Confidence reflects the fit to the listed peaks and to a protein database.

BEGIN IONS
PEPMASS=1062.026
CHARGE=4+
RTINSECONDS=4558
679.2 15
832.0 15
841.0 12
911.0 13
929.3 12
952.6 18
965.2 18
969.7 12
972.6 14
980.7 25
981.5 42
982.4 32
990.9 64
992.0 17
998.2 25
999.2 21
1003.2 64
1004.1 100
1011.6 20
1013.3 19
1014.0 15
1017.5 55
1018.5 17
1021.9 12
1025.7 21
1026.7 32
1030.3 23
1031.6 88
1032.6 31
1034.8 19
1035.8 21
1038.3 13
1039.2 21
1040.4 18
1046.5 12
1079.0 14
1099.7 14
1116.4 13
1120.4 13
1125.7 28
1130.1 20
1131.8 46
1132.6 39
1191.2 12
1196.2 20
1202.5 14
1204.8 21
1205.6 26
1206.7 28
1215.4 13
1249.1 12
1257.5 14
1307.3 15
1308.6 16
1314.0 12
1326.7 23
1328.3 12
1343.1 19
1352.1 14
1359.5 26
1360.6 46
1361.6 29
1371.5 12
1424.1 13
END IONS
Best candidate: MFIIDKVDGDVC(cam)SLNEFSITGSTYAPEGEVLKN(deam)DKPVR - 30%; something unlisted - 70%
Observed mass: 4244.075 Da
Marked peaks: 952.6 [y8-H2O or y17++] | 1031.6 [y19++] | 1131.8 [y21++] | 1326.7 [y24++]

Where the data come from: Digestion: trypsin. Precursor fragmentation: CID. Fragment masses are of low resolution, good to about 0.5 m/z.